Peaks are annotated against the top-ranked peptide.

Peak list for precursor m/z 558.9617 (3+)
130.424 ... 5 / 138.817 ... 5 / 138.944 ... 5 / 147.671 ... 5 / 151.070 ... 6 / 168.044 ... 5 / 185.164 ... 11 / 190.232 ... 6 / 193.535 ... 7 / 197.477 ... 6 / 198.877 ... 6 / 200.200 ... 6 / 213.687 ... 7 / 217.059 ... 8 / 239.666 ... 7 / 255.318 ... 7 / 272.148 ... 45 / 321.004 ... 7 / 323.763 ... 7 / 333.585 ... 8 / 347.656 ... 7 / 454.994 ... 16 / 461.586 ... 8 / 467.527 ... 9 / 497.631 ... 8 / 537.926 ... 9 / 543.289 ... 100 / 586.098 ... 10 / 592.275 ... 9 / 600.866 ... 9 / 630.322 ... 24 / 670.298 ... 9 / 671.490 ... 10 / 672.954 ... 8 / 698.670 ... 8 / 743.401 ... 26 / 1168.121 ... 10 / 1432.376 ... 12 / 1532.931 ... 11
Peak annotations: a2 at 185.164; y5^2+ at 272.148; y5 at 543.289; y6 at 630.322; y7 at 743.401
Top candidate: LVADFGSLELSPVDGR [60%]; alternatively other [40%]
Neutral mass: 1673.863 Da

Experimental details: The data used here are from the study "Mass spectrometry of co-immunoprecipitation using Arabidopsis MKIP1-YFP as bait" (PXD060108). This sample is of Arabidopsis thaliana origin. Sample details: strain: Col-0; extract: anti-YFP co-immunoprecipitate. The proteins had been digested by trypsin. Recorded on Q Exactive. Where isotope peaks gave a fragment's charge, it was converted to its singly charged m/z.